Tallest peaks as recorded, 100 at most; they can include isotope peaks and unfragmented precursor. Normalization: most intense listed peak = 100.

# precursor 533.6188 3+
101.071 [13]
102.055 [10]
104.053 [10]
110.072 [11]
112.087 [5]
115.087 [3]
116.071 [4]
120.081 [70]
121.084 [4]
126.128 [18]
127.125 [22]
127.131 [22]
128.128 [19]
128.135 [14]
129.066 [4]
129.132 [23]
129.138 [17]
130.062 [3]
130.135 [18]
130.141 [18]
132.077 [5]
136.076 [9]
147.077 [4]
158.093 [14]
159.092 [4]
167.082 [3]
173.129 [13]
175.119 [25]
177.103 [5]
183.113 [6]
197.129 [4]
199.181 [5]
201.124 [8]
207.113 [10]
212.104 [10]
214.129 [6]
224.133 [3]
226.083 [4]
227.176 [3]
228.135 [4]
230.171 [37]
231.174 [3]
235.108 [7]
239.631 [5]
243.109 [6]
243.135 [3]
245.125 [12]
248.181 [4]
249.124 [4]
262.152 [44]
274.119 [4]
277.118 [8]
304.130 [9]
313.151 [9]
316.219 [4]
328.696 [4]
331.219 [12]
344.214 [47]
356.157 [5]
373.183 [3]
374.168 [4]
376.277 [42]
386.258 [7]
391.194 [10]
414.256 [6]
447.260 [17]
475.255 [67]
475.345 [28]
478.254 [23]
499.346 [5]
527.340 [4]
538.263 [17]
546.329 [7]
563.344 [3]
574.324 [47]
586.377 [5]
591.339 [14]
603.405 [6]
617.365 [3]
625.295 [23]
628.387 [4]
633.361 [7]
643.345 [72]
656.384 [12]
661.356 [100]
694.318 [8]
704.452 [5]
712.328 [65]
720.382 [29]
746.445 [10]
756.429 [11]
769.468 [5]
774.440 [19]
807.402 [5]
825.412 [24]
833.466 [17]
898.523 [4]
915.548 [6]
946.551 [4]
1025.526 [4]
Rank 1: (+229.16)-NMVSILSSFESR
Certainty: 99%
Chemical formula: C66[13C]4H116N17[15N]O22S | Theoretical neutral mass: 1597.8337 Da | Bonds covered: 11 of 11 | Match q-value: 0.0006 | Source protein: Exocyst complex component 7 (EXOC7, Q9UPT5) | Location: 41-52 | Taxon: Homo sapiens
Assignments: [(102.06, "imm. E"), (104.05, "imm. M"), (112.09, "imm. R-NH3"), (120.08, "imm. F"), (121.08, "imm. F iso1"), (126.13, "tag reporter"), (127.13, "tag reporter"), (127.13, "tag reporter"), (128.13, "tag reporter"), (128.14, "tag reporter"), (129.13, "tag reporter"), (129.14, "tag reporter"), (130.14, "tag reporter"), (130.14, "tag reporter"), (158.09, "y(1)-NH3"), (173.13, "internal SI-CO"), (175.12, "y(1)"), (183.11, "internal SI-H2O"), (199.18, "internal IL-CO"), (201.12, "internal SI"), (207.11, "internal SF-CO"), (227.18, "internal IL"), (230.17, "whole tag"), (231.17, "whole tag iso1"), (235.11, "internal SF"), (245.13, "y(2)-NH3"), (249.12, "internal FE-CO"), (262.15, "y(2)"), (277.12, "internal FE"), (313.15, "y(5)²⁺"), (316.22, "a(1)"), (344.21, "b(1)"), (373.18, "y(3)-H2O"), (374.17, "y(3)-NH3"), (391.19, "y(3)"), (447.26, "a(2)"), (475.26, "b(2)"), (538.26, "y(4)"), (546.33, "a(3)"), (574.32, "b(3)"), (625.30, "y(5)"), (633.36, "a(4)"), (643.35, "b(4)-H2O"), (661.36, "b(4)"), (694.32, "y(6)-H2O"), (712.33, "y(6)"), (746.45, "a(5)"), (756.43, "b(5)-H2O"), (774.44, "b(5)"), (807.40, "y(7)-H2O"), (825.41, "y(7)"), (1025.53, "y(9)")]

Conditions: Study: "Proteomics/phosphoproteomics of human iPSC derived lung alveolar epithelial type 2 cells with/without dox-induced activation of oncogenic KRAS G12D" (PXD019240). The sample originates from Homo sapiens. The sample: strain: iPSC line with NKX2-1 GFP and SFTPC tdTomato reporters; material: iPSC-derived alveolar epithelial type 2 cells; genotype: doxycycline-inducible KRAS G12D in AAVS1; extract: whole proteome; tmt mix: doxycycline vs vehicle. The protease here was trypsin. Spectrometer: Q Exactive HF-X. Processing: isotope clusters collapsed and converted to charge 1; other peaks left as measured.